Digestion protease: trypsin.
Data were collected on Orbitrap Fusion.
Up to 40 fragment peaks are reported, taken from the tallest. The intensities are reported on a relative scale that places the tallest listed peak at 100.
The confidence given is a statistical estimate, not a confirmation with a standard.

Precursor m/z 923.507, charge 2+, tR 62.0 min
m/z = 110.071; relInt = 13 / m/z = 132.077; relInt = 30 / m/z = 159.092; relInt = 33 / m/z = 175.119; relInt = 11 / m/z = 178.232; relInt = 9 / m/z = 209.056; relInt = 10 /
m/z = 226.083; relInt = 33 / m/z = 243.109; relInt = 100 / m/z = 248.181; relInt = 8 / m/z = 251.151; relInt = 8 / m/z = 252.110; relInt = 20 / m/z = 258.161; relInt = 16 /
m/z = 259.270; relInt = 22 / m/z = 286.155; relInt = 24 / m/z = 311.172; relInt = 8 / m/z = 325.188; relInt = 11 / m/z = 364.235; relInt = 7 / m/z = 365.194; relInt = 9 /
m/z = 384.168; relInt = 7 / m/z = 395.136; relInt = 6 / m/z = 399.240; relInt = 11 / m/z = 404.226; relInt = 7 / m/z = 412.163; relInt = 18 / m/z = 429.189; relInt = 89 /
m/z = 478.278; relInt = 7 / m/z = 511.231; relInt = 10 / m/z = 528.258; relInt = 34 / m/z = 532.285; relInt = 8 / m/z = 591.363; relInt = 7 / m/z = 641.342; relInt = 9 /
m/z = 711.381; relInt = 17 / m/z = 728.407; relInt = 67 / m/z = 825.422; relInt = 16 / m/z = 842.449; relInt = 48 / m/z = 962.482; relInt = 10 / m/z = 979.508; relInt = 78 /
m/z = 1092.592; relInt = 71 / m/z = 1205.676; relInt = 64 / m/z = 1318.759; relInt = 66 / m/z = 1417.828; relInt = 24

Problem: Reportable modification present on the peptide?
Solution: No, there is none to report.

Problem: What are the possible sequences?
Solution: NQWVIIIHNPVQTQR [99%]

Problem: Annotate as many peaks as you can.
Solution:
110.07: immonium H
159.09: immonium W
175.12: y1
226.08: b2-NH3
243.11: b2
251.15: int IH
252.11: int HN
286.16: y2-NH3
311.17: int NPV
325.19: int PVQ
364.24: int IIH
365.19: int IHN
399.24: int WVI
404.23: y3
412.16: b3-NH3
429.19: b3
478.28: int IIHN
511.23: b4-NH3
528.26: b4
532.29: y4
641.34: b5
711.38: y6-NH3
728.41: y6
825.42: y7-NH3
842.45: y7
962.48: y8-NH3
979.51: y8
1092.59: y9
1205.68: y10
1318.76: y11
1417.83: y12

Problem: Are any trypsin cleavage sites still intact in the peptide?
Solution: None.

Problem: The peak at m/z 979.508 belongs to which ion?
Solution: The peak at m/z 979.508 is the ion y8, which here means the last 8 residues (HNPVQTQR), charge 1+.